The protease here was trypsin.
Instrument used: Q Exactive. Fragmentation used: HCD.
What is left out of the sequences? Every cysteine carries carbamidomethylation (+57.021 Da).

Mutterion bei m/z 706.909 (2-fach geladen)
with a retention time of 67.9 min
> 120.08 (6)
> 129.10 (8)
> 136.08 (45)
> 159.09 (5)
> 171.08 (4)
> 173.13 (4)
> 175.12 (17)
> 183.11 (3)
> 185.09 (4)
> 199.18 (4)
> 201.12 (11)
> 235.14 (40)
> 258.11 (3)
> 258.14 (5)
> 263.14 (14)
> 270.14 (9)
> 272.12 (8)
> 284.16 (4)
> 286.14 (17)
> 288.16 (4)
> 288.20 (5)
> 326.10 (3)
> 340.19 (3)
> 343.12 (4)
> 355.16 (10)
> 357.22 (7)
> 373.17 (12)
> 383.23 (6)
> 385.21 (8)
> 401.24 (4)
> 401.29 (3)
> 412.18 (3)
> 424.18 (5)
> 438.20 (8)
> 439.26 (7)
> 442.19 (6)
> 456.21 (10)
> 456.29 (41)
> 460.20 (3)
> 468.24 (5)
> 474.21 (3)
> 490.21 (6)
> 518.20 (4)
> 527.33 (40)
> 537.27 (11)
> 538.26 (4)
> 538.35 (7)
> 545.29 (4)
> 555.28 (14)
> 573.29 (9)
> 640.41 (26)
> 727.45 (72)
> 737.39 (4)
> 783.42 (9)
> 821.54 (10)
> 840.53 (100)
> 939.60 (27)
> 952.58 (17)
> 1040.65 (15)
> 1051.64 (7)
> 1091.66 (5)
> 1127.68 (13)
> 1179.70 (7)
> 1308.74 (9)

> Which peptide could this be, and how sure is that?
GDISTVISLAPALR (99%)

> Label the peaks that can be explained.
840.53 y8
727.45 y7
456.29 y4
527.33 y5
939.60 y9
640.41 y6
286.14 b3
175.12 y1
1040.65 y10
555.28 b6-H2O
1127.68 y11
373.17 b4
201.12 int(IS)
355.16 b4-H2O
456.21 b5-H2O
270.14 int(STV-H2O)
573.29 b6
439.26 y4-NH3
288.20 y2
258.14 a3
173.13 int(IS-CO)
401.24 int(ISTV)
545.29 a6
288.16 int(STV)
183.11 int(IS-H2O)

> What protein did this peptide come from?
Superoxide dismutase (PSYICH_LOCUS7452, A0A9P0CQ10), residues 71 to 84.